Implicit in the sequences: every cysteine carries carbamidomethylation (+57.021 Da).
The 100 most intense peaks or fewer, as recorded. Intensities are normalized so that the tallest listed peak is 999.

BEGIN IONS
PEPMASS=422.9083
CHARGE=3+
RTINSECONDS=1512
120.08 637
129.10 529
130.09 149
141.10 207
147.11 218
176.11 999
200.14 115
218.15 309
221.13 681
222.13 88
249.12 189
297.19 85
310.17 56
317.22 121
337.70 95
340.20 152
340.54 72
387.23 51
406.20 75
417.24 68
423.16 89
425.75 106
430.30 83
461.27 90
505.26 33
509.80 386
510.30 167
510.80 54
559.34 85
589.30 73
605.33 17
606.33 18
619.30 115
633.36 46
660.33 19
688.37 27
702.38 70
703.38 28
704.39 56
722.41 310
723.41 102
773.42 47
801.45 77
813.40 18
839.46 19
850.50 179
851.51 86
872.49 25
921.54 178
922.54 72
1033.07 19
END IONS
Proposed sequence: FTPAKYEIVAK 0.99
Monoisotopic mass: 1265.7020 Da
Precursor error: +0.9 ppm
Share of listed intensity explained: 74%
Bonds covered: 9 of 10
From protein: Hydrolase, alpha/beta fold family protein, putative (MSMEG_1655, A0QSZ4)
Neutral mass: 1265.703 Da
Matched peaks: 120.08 is immonium F, 129.10 is y1-H2O, 130.09 is y1-NH3, 147.11 is y1, 200.14 is y2-H2O, 218.15 is y2, 221.13 is a2, 222.13 is a2 13C, 249.12 is b2, 297.19 is int PAK, 317.22 is y3, 340.20 is y9+++, 340.54 is y9+++ 13C, 406.20 is int YEI, 417.24 is y7-NH3++, 425.75 is y7++, 430.30 is y4, 461.27 is y8++, 505.26 is int YEIV, 509.80 is y9++, 510.30 is y9++ 13C, 510.80 is y9++ 13C2, 559.34 is y5, 589.30 is int PAKYE, 702.38 is int PAKYEI, 703.38 is int PAKYEI 13C, 704.39 is y6-H2O, 722.41 is y6, 723.41 is y6 13C, 850.50 is y7, 851.51 is y7 13C, 921.54 is y8, 922.54 is y8 13C

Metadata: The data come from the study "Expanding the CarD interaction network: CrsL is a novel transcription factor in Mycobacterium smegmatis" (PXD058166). Taxonomy: Mycolicibacterium smegmatis. Sample conditions: material: cells; genotype: ApeB-FLAG; treatment: anhydrotetracycline induction; dose: 10 ng/mL anhydrotetracycline; time: stationary phase (24 h); medium: Middlebrook 7H9 with 0.2% glycerol and 0.05% Tween 80; extract: anti-FLAG immunoprecipitation eluate. Proteolytic enzyme: trypsin. The measurements used Orbitrap Fusion Lumos as the mass spectrometer and HCD for fragmentation.